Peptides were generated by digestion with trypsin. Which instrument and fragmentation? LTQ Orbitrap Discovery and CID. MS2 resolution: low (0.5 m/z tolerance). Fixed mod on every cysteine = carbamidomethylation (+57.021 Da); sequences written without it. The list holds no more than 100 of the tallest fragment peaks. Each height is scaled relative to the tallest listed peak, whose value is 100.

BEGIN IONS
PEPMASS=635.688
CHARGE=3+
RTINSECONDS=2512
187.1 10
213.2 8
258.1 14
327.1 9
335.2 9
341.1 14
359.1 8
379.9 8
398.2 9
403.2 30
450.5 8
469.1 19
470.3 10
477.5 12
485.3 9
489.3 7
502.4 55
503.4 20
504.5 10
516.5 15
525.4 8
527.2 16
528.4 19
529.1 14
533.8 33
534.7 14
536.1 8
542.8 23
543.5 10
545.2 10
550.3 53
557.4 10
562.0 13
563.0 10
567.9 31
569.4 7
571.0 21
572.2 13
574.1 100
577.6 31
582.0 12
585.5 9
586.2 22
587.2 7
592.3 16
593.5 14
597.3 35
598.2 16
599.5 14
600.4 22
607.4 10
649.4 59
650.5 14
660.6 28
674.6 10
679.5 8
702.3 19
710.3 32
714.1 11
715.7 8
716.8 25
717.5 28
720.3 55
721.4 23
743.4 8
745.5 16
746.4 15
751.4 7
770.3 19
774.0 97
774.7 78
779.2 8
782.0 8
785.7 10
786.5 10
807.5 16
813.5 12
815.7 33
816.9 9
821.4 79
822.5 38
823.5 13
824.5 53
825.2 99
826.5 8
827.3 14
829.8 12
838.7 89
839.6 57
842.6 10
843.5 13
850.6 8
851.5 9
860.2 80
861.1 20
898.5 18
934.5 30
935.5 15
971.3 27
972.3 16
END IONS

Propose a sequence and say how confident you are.
DAATGAVKEKITAFVVER, probability 0.99

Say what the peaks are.
187.1 = b2, 258.1 = b3, 341.1 = b4-H2O, 359.1 = b4, 403.2 = y3, 502.4 = y4, 503.4 = y4 M+1, 533.8 = b11-H2O(2+), 542.8 = b11(2+), 550.3 = y15(3+), 577.6 = b17(3+), 586.2 = b7, 587.2 = b7 M+1, 593.5 = b12(2+), 597.3 = y17(3+), 649.4 = y5, 650.5 = y5 M+1, 660.6 = y11(2+), 702.3 = b14(2+) or y6-H2O, 710.3 = y12(2+), 720.3 = y6, 721.4 = y6 M+1, 745.5 = y13(2+), 774.0 = y14(2+), 821.4 = y7, 822.5 = y7 M+1, 824.5 = y15(2+), 843.5 = b9, 860.2 = y16(2+), 934.5 = y8, 935.5 = y8 M+1

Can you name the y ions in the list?
y3, y4, y5, y6, y7, y8, y11, y12, y13, y14, y15, y16 and y17.

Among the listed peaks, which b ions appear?
b2, b3, b4, b7, b9, b11, b12 and b17.

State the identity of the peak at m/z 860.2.
The peak at m/z 860.2 is y16(2+): the last 16 residues (ATGAVKEKITAFVVER), charge 2+.